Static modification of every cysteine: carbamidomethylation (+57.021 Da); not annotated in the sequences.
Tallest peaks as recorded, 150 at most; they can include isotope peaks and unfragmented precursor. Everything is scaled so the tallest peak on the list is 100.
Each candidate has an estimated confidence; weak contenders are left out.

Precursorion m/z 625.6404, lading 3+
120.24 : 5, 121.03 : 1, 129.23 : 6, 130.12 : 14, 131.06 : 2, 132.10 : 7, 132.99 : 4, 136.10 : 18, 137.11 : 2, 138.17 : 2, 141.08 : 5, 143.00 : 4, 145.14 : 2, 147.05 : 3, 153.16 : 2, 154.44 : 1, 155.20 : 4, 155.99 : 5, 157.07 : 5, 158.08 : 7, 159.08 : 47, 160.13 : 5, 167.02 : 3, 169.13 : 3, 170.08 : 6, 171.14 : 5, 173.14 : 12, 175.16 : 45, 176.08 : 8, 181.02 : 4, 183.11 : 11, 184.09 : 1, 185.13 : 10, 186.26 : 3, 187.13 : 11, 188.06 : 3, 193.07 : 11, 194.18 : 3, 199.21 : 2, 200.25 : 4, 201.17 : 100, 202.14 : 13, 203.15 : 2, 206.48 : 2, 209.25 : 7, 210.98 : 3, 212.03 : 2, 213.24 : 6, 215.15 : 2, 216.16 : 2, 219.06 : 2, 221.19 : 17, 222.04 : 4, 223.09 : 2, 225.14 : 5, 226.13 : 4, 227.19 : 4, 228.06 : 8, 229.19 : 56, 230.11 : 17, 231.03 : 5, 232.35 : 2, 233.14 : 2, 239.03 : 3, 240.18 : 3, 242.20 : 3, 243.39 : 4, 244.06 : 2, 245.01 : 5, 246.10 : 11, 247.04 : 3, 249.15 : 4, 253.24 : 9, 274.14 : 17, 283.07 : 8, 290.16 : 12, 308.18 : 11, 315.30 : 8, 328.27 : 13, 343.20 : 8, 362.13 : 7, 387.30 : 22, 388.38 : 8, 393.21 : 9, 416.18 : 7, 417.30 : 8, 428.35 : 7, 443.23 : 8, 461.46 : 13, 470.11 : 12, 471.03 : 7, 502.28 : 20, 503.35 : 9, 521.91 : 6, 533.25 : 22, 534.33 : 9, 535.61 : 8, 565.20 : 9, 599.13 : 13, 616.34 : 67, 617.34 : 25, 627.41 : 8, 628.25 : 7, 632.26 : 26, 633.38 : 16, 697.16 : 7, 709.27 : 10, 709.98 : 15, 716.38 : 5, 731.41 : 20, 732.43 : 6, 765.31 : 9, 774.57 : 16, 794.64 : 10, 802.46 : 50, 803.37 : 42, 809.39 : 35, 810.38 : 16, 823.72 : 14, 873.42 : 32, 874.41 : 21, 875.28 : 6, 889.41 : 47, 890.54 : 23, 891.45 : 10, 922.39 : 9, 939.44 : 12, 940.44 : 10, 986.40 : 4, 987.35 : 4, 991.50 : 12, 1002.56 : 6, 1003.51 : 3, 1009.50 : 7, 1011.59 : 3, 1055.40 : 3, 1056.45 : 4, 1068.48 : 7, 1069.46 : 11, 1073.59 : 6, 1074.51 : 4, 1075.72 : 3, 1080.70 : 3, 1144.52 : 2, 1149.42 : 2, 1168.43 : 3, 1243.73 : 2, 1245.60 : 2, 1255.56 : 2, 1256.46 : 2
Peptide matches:
1) LRM[Oxidation]PDEDLSWNDLVR, secure, 99%
PTMs: oxidation on M3
Chemical formula: C80H127N23O27S
Precursor mass error: +0.1 ppm
Intensity explained: 32%
Bond coverage: 10 of 14
Protein: Glutamate--tRNA ligase (gltX, A0QUY7)
Species: Mycolicibacterium smegmatis
Neutral mass: 1873.899 Da
Residues whose order the peaks leave open: L1-R2, P4-D7
What each peak is: b_2²⁺ at 136.10, y_1-NH3 at 158.08, imm. W at 159.08, y_1 at 175.16, a_2 at 242.20, b_2-NH3 at 253.24, y_2 at 274.14, y_3 at 387.30, b_3 at 417.30, y_4 at 502.28, y_4 M+1 at 503.35, y_5 at 616.34, y_5 M+1 at 617.34, y_6 at 802.46, b_7 at 873.42, b_7 M+1 at 874.41, y_7 at 889.41, y_7 M+1 at 890.54, b_8 at 986.40, y_8 at 1002.56, y_8 M+1 at 1003.51, b_9 at 1073.59, b_9 M+1 at 1074.51

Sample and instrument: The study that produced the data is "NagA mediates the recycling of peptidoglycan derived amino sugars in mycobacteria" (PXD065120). In terms of species, the sample is from Mycolicibacterium smegmatis. Enzyme used for proteolysis: trypsin. Run on Orbitrap Fusion. Low-resolution MS/MS; allow 0.5 m/z on fragment masses.